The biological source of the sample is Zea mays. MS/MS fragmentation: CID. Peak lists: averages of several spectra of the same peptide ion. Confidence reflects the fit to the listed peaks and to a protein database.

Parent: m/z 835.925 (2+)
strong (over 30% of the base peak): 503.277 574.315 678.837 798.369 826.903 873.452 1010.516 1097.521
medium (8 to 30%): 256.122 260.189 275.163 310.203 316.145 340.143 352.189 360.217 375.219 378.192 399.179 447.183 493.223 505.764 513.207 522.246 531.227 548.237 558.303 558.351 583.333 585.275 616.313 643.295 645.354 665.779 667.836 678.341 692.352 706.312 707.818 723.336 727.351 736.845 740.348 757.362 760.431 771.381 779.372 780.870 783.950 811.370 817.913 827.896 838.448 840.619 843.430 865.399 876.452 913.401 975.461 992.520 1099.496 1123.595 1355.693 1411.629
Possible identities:
  ISDMTLHDAIAQDIK - very strong, 99%
Molecular formula: C71H119N19O25S
Monoisotopic mass: 1669.8345 Da
Matched intensity: 54%
Residues the ladder does not order: S2-D3, A9-I10, I14-K15
Fragment ions:
  260.189 y2+
  375.219 y3+
  503.277 y4+
  574.315 y5+
  873.452 y8+
  1010.516 y9+
  505.764 y9++
  1123.595 y10+
  1355.693 y12+
  678.341 y12++
  779.372 y14++
  316.145 b3+
  447.183 b4+
  548.237 b5+
  798.369 b7+
  913.401 b8+
  1097.521 b10+
  1411.629 b13+
  706.312 b13++
  992.520 y9-H2O+
  727.351 y13-NH3++
  643.295 b6-H2O+
  826.903 precursor-H2O++
  352.189 TLH internal
  678.837 y12++ iso1